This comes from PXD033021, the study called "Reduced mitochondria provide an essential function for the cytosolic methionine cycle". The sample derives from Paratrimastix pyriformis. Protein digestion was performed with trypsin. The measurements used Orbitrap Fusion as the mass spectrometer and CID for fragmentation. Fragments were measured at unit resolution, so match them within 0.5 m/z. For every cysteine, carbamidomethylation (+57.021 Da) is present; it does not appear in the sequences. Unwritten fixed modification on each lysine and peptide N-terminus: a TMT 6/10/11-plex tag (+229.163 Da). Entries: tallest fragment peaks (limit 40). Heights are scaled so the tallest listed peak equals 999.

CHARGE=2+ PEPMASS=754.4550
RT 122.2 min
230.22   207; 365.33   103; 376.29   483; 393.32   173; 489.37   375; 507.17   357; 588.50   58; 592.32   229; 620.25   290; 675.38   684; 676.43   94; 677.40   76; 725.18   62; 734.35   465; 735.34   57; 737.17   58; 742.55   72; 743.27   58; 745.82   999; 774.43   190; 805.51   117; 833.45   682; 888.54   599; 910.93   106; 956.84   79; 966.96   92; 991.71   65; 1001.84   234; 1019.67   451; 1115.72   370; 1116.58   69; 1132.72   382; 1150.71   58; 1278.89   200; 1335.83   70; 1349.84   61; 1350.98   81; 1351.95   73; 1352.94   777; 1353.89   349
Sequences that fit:
1. YNINVWLK (near certain)
Calculated monoisotopic mass: 1506.8964 Da
Mass error: -0.7 ppm
Explained intensity: 75%
Bonds covered: 7 of 7
Protein: Uncharacterized protein (PAPYR_11591, A0ABQ8U3E5)
Residues: 71-78
Residues whose order the peaks leave open: none
Peak annotations: 365.33: a1; 376.29: y1; 393.32: b1; 489.37: y2; 507.17: b2; 592.32: a3; 620.25: b3; 675.38: y3; 676.43: y3 M+1; 734.35: b4; 735.34: b4 M+1; 745.82: parent-18^2+; 774.43: y4; 805.51: a5; 833.45: b5; 888.54: y5; 991.71: a6; 1001.84: y6; 1019.67: b6; 1115.72: y7; 1116.58: y7 M+1; 1132.72: b7